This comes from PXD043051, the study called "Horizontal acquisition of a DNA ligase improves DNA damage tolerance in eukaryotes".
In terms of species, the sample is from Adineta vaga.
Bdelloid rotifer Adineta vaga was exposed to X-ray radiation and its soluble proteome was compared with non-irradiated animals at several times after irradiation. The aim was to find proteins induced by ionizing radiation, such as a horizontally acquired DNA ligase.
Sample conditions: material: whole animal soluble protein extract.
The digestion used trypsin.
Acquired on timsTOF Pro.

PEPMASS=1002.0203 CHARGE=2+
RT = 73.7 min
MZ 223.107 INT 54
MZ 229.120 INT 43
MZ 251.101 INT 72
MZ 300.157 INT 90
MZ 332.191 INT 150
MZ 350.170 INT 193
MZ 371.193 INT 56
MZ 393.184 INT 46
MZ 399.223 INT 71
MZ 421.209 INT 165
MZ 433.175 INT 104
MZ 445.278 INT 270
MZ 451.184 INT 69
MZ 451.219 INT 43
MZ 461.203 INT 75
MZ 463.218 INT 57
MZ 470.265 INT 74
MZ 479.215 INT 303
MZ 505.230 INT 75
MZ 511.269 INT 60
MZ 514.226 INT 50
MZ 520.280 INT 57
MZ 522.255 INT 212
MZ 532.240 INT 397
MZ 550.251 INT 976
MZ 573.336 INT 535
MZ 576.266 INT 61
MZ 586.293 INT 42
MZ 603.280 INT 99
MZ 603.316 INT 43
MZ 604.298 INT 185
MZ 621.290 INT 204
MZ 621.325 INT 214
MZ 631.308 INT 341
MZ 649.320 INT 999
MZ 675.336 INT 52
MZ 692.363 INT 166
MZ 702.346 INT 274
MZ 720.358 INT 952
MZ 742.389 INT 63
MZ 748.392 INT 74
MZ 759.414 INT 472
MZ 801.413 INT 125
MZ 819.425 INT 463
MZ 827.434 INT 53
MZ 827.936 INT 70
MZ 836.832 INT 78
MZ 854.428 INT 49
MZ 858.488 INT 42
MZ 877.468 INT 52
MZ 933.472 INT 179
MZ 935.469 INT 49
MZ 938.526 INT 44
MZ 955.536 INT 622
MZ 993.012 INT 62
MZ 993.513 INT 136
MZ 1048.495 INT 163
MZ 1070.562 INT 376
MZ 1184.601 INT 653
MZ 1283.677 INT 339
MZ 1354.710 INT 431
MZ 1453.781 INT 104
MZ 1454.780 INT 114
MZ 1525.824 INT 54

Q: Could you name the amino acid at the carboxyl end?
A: K, that is, lysine.

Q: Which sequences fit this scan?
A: SYVEAVAVNDPVWQLNAK
Chance of being right: 99%
Next best: nothing close

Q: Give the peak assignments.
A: 223.107 is a2+ | 229.120 is VE internal | 251.101 is b2+ | 300.157 is VEA internal | 332.191 is y3+ | 350.170 is b3+ | 371.193 is EAVA internal | 399.223 is VEAV internal | 445.278 is y4+ | 451.219 is a4+ | 461.203 is b4-H2O+ | 463.218 is YVEA internal | 479.215 is b4+ | 511.269 is PVWQ internal | 522.255 is a5+ | 532.240 is b5-H2O+ | 550.251 is b5+ | 573.336 is y5+ | 621.325 is a6+ | 631.308 is b6-H2O+ | 649.320 is b6+ | 692.363 is a7+ | 702.346 is b7-H2O+ | 720.358 is b7+ | 742.389 is y6-NH3+ | 759.414 is y6+ | 801.413 is b8-H2O+ | 819.425 is b8+ | 827.434 is y15++ | 827.936 is y15++ M+1 | 858.488 is y7+ | 933.472 is b9+ | 955.536 is y8+ | 993.012 is precursor-H2O++ | 993.513 is precursor-H2O++ M+1 | 1048.495 is b10+ | 1070.562 is y9+ | 1184.601 is y10+ | 1283.677 is y11+ | 1354.710 is y12+ | 1453.781 is y13+ | 1454.780 is y13+ M+1

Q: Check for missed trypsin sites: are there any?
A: The peptide contains none.

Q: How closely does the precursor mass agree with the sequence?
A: Computed m/z 1002.0153, giving +5.0 ppm error.

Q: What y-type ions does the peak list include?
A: y3, y4, y5, y6, y7, y8, y9, y10, y11, y12, y13 and y15.

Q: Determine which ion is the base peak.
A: For m/z 649.320, the assignment is b6+: the first 6 residues (SYVEAV), charge 1+.